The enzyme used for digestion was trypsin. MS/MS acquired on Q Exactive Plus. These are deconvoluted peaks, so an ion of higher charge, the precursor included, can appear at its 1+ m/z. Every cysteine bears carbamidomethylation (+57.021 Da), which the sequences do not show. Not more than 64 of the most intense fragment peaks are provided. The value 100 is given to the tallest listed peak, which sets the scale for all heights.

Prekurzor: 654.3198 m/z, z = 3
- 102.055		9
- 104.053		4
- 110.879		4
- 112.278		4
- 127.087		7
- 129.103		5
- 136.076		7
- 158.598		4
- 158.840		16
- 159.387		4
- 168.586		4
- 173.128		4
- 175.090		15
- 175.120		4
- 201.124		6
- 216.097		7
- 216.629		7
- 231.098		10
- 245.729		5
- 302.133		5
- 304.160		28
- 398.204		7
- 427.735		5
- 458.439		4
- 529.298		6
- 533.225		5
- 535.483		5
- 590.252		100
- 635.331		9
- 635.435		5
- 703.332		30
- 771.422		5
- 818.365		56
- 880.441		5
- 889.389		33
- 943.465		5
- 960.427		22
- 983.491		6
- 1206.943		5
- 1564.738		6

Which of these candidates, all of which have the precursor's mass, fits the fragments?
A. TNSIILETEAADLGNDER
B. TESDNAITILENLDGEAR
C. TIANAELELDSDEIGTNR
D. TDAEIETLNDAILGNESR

Answer: A
b and y ions that find a matching peak: 11 for A, 2 for B, 1 for C and 1 for D.

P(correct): 99%
Fragment ions: 175.120: y1 | 304.160: y2 | 533.225: y4 | 590.252: y5 | 703.332: y6 | 818.365: y7 | 889.389: y8 | 960.427: y9 | 216.097: b2 | 529.298: b5 | 771.422: b7 | 398.204: b4-18 | 983.491: b9-18 | 173.128: int(SI-28) | 201.124: int(SI) | 231.098: int(ET) | 302.133: int(TEA) | 102.055: imm. E